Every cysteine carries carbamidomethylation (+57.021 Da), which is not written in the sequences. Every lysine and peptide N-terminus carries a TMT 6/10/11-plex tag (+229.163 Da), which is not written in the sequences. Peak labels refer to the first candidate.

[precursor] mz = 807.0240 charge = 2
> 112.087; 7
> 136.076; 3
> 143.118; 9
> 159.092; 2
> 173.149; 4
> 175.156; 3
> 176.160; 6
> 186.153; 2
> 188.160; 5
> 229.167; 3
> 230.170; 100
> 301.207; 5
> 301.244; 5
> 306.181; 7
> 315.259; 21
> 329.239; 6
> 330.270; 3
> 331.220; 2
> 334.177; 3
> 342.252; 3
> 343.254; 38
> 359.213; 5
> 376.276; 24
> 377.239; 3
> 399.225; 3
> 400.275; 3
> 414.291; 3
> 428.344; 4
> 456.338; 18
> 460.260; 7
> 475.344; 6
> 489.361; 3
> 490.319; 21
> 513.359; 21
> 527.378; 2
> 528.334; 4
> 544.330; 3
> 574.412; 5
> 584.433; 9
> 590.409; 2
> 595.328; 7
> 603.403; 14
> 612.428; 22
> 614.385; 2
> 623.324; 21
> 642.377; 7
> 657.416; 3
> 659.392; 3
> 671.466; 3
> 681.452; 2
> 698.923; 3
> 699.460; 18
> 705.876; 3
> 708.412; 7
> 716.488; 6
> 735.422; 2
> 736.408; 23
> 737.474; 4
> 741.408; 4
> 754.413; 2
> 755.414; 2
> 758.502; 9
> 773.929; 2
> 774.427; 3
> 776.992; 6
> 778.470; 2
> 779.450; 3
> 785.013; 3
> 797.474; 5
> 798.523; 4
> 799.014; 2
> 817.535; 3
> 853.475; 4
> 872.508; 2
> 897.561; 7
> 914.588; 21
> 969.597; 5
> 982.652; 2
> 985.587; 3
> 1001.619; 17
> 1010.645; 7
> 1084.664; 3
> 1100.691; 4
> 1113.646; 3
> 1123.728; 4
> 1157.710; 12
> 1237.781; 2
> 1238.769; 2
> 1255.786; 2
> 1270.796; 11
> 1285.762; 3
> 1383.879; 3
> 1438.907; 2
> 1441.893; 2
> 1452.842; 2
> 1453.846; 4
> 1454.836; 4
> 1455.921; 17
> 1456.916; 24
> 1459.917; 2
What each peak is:
376.276	y1 +K
490.319	y2 +N
603.403	y3 +I
716.488	y4 +L
817.535	y5 +T
914.588	y6 +P
1001.619	y7 +S
1100.691	y8 +V
1157.710	y9 +G
1270.796	y10 +L
343.254	b1 +L
456.338	b2 +L
513.359	b3 +G
612.428	b4 +V
699.460	b5 +S
897.561	b7 +PT
1010.645	b8 +L
1123.728	b9 +I
1237.781	b10 +N
681.452	b5-18
315.259	a1
428.344	a2
584.433	a4
671.466	a5
982.652	a8
399.225	internal SPTL
230.170	tag ion
1238.769	b10 iso1
First choice: LLGVSPTLINK
Match probability: 99%
Could also be: none found
Molecular formula: C69[13C]8H135N15[15N]2O19; Precursor mass error: +0.3 ppm; Explained intensity: 55%; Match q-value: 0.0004; Stretches of unproven order: none

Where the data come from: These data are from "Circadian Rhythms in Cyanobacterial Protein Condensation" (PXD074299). The origin of the sample is Synechococcus elongatus PCC 7942 = FACHB-805. Sample details: strain: PCC 7942; time: dusk; extract: soluble supernatant fraction. Digestion: trypsin. MS instrument: Orbitrap Fusion Lumos | fragmentation: HCD.